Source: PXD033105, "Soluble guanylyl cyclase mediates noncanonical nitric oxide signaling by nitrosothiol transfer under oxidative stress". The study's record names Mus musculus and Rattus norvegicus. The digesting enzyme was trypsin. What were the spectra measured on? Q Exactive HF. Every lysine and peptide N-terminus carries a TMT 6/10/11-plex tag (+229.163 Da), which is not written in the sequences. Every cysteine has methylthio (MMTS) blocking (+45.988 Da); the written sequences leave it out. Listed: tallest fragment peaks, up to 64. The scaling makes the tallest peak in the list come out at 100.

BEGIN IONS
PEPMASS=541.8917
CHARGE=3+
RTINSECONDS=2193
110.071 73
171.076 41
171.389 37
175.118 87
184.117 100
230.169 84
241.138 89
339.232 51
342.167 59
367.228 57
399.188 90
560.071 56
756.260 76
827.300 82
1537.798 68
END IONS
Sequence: HGGSDNASTDCER - 99%
Modified residues: only the fixed ones | Molecular formula: C58[13C]4H99N20[15N]O26S2 | Calculated monoisotopic mass: 1622.6616 Da | Explained intensity: 81%
Marked peaks: 110.071 imm. H | 175.118 y1 | 184.117 b1^2 | 230.169 cleaved tag | 241.138 b3^2 | 339.232 a1 | 342.167 b5^2 | 367.228 b1 | 399.188 b6^2 | 756.260 y6 | 827.300 y7